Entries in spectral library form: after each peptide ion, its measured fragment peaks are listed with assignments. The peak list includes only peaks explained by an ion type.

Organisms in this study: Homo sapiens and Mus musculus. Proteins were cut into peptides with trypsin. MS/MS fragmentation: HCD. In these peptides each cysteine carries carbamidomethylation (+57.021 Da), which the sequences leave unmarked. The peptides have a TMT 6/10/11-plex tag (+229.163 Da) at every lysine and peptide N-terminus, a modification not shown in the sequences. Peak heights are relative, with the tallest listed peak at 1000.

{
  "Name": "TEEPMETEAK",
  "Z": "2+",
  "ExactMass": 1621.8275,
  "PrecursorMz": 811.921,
  "data": [[230.169,1000,"whole tag"],[303.223,123,"a1"],[331.218,241,"b1"],[376.275,293,"y1"],[432.264,143,"a2"],[447.312,292,"y2"],[460.260,447,"b2"],[561.306,279,"a3"],[576.356,113,"y3"],[589.302,526,"b3"],[677.401,184,"y4"],[802.910,102,"p-H2O²⁺"],[806.439,107,"y5"],[918.437,91,"a6"],[946.436,177,"b6"],[1034.534,413,"y7"],[1163.573,97,"y8"],[1176.521,139,"b8"],[1247.559,89,"b9"]]
}
Confidence in the match: confident, 99%

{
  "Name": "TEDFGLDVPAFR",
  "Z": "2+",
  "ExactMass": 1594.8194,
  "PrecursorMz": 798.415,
  "data": [[120.081,108,"F immonium"],[169.097,94,"internal PA"],[175.118,295,"y1"],[230.169,547,"whole tag"],[305.160,107,"y2-NH3"],[331.218,128,"b1"],[460.262,96,"b2"],[473.248,148,"y4-NH3"],[490.275,252,"y4"],[575.286,415,"b3"],[589.344,1000,"y5"],[779.373,194,"b5"],[1007.485,743,"b7"],[1021.540,328,"y9"],[1106.552,173,"b8"]]
}
Confidence in the match: confident, 99%